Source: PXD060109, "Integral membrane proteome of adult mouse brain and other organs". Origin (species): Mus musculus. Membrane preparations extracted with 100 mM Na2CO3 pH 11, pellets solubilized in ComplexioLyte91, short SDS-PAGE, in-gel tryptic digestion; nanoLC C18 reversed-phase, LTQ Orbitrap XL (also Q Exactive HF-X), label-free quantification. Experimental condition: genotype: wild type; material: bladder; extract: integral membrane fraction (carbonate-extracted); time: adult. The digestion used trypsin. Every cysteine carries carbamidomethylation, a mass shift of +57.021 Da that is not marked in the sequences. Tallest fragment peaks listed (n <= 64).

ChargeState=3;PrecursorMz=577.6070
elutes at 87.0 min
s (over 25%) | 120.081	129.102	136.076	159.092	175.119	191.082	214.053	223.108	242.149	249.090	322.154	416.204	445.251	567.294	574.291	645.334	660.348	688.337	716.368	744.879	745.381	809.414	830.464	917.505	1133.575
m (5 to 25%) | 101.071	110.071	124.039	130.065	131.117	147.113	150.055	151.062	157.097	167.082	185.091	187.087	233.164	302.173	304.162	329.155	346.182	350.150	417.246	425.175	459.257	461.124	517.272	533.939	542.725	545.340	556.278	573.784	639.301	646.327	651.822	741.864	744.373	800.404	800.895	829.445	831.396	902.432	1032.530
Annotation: 175.12 (y1), 304.16 (y2), 417.25 (y3), 545.34 (y4), 830.46 (y7), 917.51 (y8), 459.26 (y8++), 1032.53 (y9), 1133.58 (y10), 567.29 (y10++), 741.86 (y12++), 249.09 (b2), 651.82 (y11-NH3++), 185.09 (b2-CH4SO), 136.08 (Imm-Y), 159.09 (Imm-W)
Best match: TM[Oxidation]YWTDSGLDKIER
Probability: 99%
Other contenders: none found
Modified residues: oxidation on M2; Error: +0.6 ppm; Explained intensity: 27%; Backbone bonds with an ion: 9 of 13; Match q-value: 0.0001; Neutral mass: 1729.799 Da